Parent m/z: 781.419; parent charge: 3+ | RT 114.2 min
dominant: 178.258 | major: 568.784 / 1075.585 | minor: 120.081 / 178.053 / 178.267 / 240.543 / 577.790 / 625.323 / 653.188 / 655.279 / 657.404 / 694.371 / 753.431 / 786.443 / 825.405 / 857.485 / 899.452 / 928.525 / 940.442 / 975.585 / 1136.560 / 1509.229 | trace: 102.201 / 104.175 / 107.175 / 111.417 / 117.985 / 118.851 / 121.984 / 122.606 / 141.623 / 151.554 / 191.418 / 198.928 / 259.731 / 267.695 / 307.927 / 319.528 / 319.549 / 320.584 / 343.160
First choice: (tmtpro)-NSSTMDLTLFAAEAIALNR
Estimated probability: 0.90
Modifications: a TMTpro tag on the N-terminus; Chemical formula: C95[13C]7H169N25[15N]2O33S; Intensity explained: 35%; Bonds covered: 8 of 18; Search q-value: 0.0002; Protein match: MAP kinase-interacting serine/threonine-protein kinase 1 (Mknk1, O08605); Protein's organism: Mus musculus; Residues whose order the peaks leave open: N1-T4, L7-L9, A14-R19
Annotation: 1075.585 is y10+, 857.485 is y8+, 940.442 is b6+, 1136.560 is b8-H2O+, 657.404 is y6+, 928.525 is y9+, 786.443 is y7+, 825.405 is b5+, 694.371 is b4+, 120.081 is imm. F, 343.160 is int AAEA

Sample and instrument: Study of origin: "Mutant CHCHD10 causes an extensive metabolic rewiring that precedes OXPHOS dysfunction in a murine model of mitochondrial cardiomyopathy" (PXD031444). The biological source of the sample is Mus musculus. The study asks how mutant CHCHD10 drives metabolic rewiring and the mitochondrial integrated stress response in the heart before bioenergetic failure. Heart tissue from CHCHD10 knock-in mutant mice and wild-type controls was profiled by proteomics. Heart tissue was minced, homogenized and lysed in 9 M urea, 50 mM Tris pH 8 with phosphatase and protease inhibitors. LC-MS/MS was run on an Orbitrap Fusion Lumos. The sample: material: heart. The digesting enzyme was trypsin. MS instrument: Orbitrap Fusion Lumos | fragmentation: HCD.